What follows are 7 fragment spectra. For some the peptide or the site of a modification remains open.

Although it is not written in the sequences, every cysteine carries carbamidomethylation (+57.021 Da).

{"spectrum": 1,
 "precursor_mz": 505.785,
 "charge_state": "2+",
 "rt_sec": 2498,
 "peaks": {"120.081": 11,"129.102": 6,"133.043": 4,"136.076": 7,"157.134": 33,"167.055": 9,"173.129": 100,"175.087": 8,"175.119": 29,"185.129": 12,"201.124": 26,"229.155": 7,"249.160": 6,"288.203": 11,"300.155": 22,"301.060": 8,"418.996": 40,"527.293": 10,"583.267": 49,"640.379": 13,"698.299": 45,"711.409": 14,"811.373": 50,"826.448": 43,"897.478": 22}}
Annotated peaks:
  157.134 a2
  175.119 y1
  185.129 b2
  288.203 y2
  300.155 b3
  527.293 y4
  640.379 y5
  711.409 y6
  826.448 y7
  897.478 y8
Peptide candidates:
- LADALQE(-18.01)LR (highly likely, 85%)
- something else (less likely, 15%)
Elemental formula: C44H75N13O14 | Cleavages seen: 7 of 8 | Measured neutral mass: 1009.555 Da

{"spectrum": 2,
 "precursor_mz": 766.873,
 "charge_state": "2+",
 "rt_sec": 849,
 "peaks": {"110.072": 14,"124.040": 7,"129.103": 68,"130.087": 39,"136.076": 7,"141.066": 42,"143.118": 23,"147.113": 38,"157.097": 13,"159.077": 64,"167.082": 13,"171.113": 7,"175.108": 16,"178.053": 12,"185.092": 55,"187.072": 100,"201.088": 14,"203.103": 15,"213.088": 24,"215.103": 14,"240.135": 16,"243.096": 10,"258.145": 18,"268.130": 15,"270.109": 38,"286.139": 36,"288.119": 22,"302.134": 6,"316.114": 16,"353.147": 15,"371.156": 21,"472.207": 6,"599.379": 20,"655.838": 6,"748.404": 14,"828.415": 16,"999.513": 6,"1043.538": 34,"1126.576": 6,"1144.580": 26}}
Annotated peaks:
  129.103 y1-H2O
  130.087 y1-NH3
  143.118 internal AV-CO
  147.113 y1
  159.077 a2
  171.113 internal AV
  175.108 internal TT-CO
  185.092 internal TT-H2O
  187.072 b2
  201.088 internal AE
  203.103 internal TT
  215.103 internal VD
  240.135 y2-H2O
  258.145 y2
  270.109 b3-H2O
  286.139 internal AVD
  288.119 b3
  302.134 internal AET
  316.114 internal DAE
  371.156 b4-H2O
  472.207 b5-H2O
  1043.538 y10
  1126.576 y11-H2O
  1144.580 y11
Peptide candidates:
- GETTTKAVDAETAE(-18.01)K (less likely, 30%)
- something else (more likely than not, 70%)
Measured neutral mass: 1531.731 Da

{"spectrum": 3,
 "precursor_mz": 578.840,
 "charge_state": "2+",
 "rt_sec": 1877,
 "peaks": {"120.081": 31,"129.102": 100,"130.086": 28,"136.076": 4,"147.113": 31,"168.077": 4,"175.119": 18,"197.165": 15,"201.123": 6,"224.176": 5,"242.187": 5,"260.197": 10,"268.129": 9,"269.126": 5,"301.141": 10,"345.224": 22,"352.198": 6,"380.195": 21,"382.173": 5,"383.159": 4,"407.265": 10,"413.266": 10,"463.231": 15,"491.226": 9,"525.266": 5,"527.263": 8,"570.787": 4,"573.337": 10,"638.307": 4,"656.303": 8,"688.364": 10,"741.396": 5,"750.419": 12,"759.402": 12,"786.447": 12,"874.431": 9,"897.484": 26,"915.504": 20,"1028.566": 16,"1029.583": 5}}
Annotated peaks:
  120.081 imm. F
  129.102 y1-H2O
  130.086 y1-NH3
  147.113 y1
  224.176 b2-H2O
  242.187 b2
  260.197 y2
  345.224 y6++
  380.195 internal D(-18.01)GPK
  407.265 y3
  525.266 b5
  750.419 b7
  786.447 y7
  897.484 b8
Peptide candidates:
- KLED(-18.01)GPKFLK (highly likely, 85%)
- something else (less likely, 15%)
Elemental formula: C55H89N13O14 | Cleavages seen: 7 of 9 | Measured neutral mass: 1155.665 Da

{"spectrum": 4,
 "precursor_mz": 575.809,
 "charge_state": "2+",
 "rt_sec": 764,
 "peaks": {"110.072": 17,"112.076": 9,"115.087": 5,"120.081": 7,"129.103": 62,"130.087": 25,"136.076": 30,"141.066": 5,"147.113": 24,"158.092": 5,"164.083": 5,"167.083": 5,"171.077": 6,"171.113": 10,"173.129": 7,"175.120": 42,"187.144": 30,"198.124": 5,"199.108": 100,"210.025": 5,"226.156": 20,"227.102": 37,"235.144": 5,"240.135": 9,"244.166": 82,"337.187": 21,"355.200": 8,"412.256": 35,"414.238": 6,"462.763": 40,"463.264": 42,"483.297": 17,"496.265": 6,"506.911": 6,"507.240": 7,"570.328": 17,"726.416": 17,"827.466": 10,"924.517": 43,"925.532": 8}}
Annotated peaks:
  129.103 y1-H2O
  130.087 y1-NH3
  147.113 y1
  199.108 a2
  226.156 y2-H2O
  227.102 b2
  240.135 internal APA
  244.166 y2
  337.187 internal APAP
  355.200 y7-NH3++
  412.256 y4
  414.238 y8++
  462.763 y9++
  463.264 y9++ 13C
  483.297 y5
  570.328 y6
  726.416 y7
  827.466 y8
  924.517 y9
Peptide candidates:
- PEPTK(+27.99)SAPAPK (highly likely, 90%)
Elemental formula: C51H83N13O17 | Cleavages seen: 8 of 10 | Measured neutral mass: 1149.603 Da

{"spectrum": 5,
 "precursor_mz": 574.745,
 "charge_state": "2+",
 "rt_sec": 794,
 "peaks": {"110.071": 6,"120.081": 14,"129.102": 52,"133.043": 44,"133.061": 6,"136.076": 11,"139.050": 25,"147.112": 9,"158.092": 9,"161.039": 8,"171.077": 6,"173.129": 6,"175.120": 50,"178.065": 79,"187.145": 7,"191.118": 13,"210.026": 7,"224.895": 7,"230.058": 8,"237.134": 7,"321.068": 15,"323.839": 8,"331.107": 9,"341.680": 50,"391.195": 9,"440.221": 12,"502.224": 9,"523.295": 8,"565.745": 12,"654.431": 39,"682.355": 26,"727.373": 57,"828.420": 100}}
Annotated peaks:
  133.043 a1
  158.092 y1-NH3
  175.120 y1
  321.068 b2
  391.195 y3
  502.224 y4
  565.745 p-H2O++
  727.373 y6
  828.420 y7
Peptide candidates:
- CCTKPE(-18.01)SER (more likely than not, 70%)
- CCTKPESE(-18.01)R (less likely, 10%)
- CCTKPES(-18.01)ER (less likely, 5%)
The peaks do not settle the modification site.
Measured neutral mass: 1147.475 Da

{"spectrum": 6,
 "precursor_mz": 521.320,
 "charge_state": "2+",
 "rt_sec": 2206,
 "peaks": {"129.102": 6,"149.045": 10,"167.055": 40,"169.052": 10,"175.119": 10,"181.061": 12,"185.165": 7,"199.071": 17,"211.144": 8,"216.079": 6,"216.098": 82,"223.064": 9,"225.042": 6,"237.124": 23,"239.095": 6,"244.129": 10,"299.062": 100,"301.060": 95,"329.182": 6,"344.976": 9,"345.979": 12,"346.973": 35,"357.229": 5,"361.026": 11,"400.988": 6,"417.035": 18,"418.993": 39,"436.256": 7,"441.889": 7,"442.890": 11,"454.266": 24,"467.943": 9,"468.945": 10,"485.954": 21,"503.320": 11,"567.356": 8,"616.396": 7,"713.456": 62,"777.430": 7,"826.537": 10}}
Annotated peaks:
  129.102 y1-H2O
  199.071 b2-NH3
  216.098 b2
  329.182 b3
  357.229 y6++
  454.266 internal PLSK(+27.99)
  503.320 y4
  616.396 y5
  713.456 y6
  826.537 y7
Peptide candidates:
- SQIPLSK(+27.99)IK (highly likely, 85%)
- something else (less likely, 15%)
Elemental formula: C47H84N12O14 | Cleavages seen: 4 of 8 | Measured neutral mass: 1040.625 Da

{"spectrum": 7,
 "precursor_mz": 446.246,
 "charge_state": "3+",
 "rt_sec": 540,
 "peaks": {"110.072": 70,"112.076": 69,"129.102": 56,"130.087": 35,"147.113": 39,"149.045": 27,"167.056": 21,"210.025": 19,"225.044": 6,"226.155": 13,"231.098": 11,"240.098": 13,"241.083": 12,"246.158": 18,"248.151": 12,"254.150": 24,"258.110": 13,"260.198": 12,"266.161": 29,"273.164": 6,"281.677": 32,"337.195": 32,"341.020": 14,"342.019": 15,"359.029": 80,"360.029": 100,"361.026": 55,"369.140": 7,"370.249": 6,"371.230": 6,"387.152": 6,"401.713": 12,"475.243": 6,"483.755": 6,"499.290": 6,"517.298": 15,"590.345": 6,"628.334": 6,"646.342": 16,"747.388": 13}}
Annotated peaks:
  110.072 imm. H
  129.102 y1-H2O
  130.087 y1-NH3
  147.113 y1
  248.151 b2-H2O
  260.198 y2
  266.161 b2
  337.195 b6-H2O++
  369.140 internal EEQ-H2O
  371.230 y3-NH3
  387.152 internal EEQ
  401.713 b7-H2O++
  475.243 b8++
  499.290 y4-H2O
  517.298 y4
  590.345 b5
  628.334 y5-H2O
  646.342 y5
  747.388 y6
Peptide candidates:
- HKPK(+27.99)ATEEQLK (highly likely, 90%)
Elemental formula: C58H97N17O19 | Cleavages seen: 7 of 10 | Measured neutral mass: 1335.716 Da

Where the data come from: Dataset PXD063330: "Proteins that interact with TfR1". Sample source (organism): Homo sapiens. The study investigates noncanonical nuclear functions of transferrin receptor 1 (TfR1), including its interaction with p53 and regulation of nucleotide excision repair genes. To find TfR1 interaction partners, cells stably expressing Flag-tagged TfR1 were subjected to anti-Flag immunoprecipitation, and co-precipitated proteins were identified by LC-MS/MS. Anti-Flag immunoprecipitation from Flag-TfR1 stably transfected cells; proteins separated on silver-stained gel, excised, destained, reduced (DTT), alkylated (iodoacetamide), trypsin digested overnight; nanoLC-MS/MS on Q Exactive. Peptides were generated by digestion with trypsin. Spectra were acquired by HCD fragmentation; the instrument was Q Exactive.